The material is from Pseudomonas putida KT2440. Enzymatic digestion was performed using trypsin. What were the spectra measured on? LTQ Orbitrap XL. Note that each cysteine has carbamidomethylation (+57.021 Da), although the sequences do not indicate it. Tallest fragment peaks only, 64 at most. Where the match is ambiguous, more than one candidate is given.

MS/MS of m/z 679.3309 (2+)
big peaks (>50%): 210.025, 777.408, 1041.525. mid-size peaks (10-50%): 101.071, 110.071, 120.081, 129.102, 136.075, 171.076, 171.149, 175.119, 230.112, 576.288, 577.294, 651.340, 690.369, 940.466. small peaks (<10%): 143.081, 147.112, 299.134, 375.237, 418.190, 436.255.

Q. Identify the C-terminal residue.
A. Arginine (R).

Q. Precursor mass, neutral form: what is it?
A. Multiplying (m/z − 1.00728) by 2 gives a neutral mass of 1356.647 Da.

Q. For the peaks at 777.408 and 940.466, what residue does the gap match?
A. Difference 163.058, in line with tyrosine (Y) (residue mass 163.063).

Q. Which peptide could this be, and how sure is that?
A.
  STQTYSISDLSR 99%

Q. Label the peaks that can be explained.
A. y7 = 777.408, y9 = 1041.525, y5 = 577.294, y8 = 940.466, immonium Q = 101.071, immonium Y = 136.075, b2-H2O = 171.076, y10-H2O++ = 576.288, y6 = 690.369, y1 = 175.119, int TQ = 230.112, y3 = 375.237, b3-H2O = 299.134, b4 = 418.190